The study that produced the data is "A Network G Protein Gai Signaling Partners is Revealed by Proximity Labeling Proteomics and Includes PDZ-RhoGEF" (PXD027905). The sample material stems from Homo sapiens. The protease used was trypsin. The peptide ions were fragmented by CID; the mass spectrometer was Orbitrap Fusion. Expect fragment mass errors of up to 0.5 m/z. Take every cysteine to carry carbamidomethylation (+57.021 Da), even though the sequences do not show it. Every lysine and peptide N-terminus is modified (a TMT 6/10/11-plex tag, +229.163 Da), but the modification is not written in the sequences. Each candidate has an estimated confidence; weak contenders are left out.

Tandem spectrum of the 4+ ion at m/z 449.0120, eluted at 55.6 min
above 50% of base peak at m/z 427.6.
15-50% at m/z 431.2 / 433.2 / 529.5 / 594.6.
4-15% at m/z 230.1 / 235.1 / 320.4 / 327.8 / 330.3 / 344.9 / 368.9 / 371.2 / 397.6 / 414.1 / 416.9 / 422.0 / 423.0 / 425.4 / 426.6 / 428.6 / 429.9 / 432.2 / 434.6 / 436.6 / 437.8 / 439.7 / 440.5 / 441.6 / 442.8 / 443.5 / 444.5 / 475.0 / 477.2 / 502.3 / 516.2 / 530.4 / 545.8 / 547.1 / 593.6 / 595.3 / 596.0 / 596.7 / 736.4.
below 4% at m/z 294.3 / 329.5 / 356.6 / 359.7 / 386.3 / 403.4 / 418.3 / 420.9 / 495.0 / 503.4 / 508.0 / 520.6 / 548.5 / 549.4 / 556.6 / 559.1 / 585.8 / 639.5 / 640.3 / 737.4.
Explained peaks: 371.2 = y3 | 502.3 = y4 | 736.4 = y6 | 368.9 = y6²⁺ | 547.1 = y7²⁺ | 596.0 = y8²⁺ | 516.2 = b3 | 529.5 = b6²⁺ | 503.4 = y4 13C | 737.4 = y6 13C
Possible peptides:
  ATNSPKPHMVPR (0.99)
Formula: C73[13C]8H135N21[15N]2O20S
Error: +0.3 ppm
Bonds covered: 6 of 11
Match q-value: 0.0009
Protein: Ankyrin repeat domain-containing protein 17 (ANKRD17, O75179)
Taxon: Homo sapiens
Neutral mass: 1792.019 Da
Order taken from the database: A1-N3, P7-H8, V10-R12